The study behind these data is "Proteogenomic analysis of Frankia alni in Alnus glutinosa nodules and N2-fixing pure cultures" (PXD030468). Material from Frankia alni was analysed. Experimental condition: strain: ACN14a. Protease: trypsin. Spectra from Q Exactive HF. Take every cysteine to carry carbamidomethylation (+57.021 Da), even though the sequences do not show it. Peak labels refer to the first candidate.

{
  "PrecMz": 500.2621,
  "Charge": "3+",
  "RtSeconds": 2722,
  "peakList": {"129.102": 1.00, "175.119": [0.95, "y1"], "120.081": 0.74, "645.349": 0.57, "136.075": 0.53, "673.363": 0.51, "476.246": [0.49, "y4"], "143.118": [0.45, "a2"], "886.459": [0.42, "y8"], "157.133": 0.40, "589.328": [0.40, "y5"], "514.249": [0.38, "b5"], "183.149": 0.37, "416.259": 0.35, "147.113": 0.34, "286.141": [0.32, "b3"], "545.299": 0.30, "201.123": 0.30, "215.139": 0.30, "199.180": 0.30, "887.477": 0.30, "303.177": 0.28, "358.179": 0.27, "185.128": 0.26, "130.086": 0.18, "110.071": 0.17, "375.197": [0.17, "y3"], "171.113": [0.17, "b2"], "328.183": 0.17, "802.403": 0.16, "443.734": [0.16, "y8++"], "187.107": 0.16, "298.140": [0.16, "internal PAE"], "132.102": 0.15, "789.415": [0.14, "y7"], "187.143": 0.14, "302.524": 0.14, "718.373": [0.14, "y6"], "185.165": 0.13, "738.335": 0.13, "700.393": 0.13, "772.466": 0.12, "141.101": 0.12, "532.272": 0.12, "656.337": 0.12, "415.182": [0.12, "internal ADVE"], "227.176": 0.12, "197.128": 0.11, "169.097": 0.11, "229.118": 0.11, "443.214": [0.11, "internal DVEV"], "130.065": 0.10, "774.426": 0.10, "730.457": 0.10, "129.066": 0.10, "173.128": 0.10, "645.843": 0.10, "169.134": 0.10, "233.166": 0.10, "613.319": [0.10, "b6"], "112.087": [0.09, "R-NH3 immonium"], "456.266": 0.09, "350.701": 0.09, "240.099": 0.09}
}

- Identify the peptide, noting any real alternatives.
  VADVEVPAELTAER
Match confidence: 99%

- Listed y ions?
  y1, y3, y4, y5, y6, y7 and y8.